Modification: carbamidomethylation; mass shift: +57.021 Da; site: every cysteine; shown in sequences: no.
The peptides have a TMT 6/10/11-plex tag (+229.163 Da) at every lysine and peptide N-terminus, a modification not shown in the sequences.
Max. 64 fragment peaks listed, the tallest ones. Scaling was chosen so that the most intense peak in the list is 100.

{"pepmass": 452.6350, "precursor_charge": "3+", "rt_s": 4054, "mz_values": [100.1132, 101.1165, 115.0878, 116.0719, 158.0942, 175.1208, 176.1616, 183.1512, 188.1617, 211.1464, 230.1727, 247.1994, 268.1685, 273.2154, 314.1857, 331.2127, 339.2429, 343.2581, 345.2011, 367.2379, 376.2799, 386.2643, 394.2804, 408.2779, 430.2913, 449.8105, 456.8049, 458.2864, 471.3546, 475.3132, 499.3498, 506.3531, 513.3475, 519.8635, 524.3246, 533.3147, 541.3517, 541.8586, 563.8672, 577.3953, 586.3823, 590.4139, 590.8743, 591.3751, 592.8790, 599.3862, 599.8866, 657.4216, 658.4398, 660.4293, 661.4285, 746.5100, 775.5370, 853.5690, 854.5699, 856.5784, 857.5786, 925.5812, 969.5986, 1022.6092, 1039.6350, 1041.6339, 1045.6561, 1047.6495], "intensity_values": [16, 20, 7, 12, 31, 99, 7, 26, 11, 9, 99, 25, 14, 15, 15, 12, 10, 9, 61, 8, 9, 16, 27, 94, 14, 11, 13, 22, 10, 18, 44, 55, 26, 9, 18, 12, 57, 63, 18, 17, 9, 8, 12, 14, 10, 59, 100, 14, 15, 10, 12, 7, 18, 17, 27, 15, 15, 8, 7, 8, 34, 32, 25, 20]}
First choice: DIKPIGVR (confidence 99%)
Explained intensity: 46% | Cleavages seen: 7 of 7 | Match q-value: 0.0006 | Source protein: Hydrogenase (NiFe) small subunit HydA (Dhaf_2743, B8FWF7) | Position in protein: 167-174 | Neutral mass: 1354.883 Da | Termini: one end was not made by the enzyme | Residues the ladder does not order: none
Fragment ions: [(158.0942, "y1-NH3+"), (175.1208, "y1+"), (230.1727, "whole tag"), (268.1685, "internal PIG"), (314.1857, "y3-NH3+"), (331.2127, "y3+"), (345.2011, "b1+"), (367.2379, "internal PIGV"), (408.2779, "b3++"), (430.2913, "a2+"), (449.8105, "y6++"), (456.8049, "b4++"), (458.2864, "b2+"), (506.3531, "y7++"), (513.3475, "b5++"), (524.3246, "y5-NH3+"), (541.3517, "y5+"), (541.8586, "b6++")]

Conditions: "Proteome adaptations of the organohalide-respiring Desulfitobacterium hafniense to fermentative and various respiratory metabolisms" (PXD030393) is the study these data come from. Taxon: Desulfitobacterium hafniense DCB-2. Conditions of this sample: strain: DCB-2; material: cells; extract: OFF-Gel peptide fraction; fraction: 12. Proteins were digested with trypsin. Acquisition: HCD on Orbitrap Fusion Lumos.